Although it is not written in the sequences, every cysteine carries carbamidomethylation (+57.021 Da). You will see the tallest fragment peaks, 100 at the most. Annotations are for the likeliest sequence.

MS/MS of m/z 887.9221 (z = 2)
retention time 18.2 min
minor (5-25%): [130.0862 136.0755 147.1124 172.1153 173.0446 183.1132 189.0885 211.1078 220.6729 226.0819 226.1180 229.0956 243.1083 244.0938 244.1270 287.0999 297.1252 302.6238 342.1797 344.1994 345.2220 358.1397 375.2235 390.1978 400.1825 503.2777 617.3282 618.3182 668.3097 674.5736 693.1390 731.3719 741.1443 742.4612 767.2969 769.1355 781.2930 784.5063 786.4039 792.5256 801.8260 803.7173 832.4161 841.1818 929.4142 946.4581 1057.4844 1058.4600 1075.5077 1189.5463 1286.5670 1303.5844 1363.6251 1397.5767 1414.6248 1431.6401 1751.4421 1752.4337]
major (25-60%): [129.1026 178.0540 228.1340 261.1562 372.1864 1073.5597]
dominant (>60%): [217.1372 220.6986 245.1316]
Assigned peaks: 147.1124 is y1 +K, 261.1562 is y2 +N, 390.1978 is y3 +E, 503.2777 is y4 +I, 617.3282 is y5 +N, 731.3719 is y6 +N, 832.4161 is y7 +T, 946.4581 is y8 +N, 1075.5077 is y9 +E, 1189.5463 is y10 +N, 1303.5844 is y11 +N, 1431.6401 is y12 +Q, 245.1316 is b2 +ML, 344.1994 is b3 +V, 129.1026 is y1-H2O, 130.0862 is y1-NH3, 244.1270 is y2-NH3, 372.1864 is y3-H2O, 1057.4844 is y9-H2O, 1058.4600 is y9-NH3, 1286.5670 is y11-NH3, 1414.6248 is y12-NH3, 217.1372 is a2, 226.0819 is int NE-H2O, 228.1340 is int VQ, 243.1083 is int QN, 244.0938 is int NE, 342.1797 is int VQN
Proposed peptides:
1) MLVQNNENTNNIENK | 0.99
Modified residues: none | Elemental formula: C71H119N23O28S | Monoisotopic mass: 1773.8316 Da | Precursor mass error: -1.1 ppm | Intensity explained: 56% | Cleavages seen: 13 of 14 | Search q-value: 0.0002 | Protein: CCR4-NOT transcription complex subunit 1, putative (PF3D7_1103800, Q8IIW4) | Species: Plasmodium falciparum | Neutral mass: 1773.830 Da

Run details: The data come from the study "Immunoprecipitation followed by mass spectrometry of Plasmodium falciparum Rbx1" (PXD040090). The origin of the sample is Plasmodium falciparum 3D7. Sample details: treatment: Myc-Trap immunoprecipitation; extract: anti-Myc immunoprecipitate eluate. Protease used: trypsin. The spectra come from Q Exactive HF, and fragmentation was by HCD.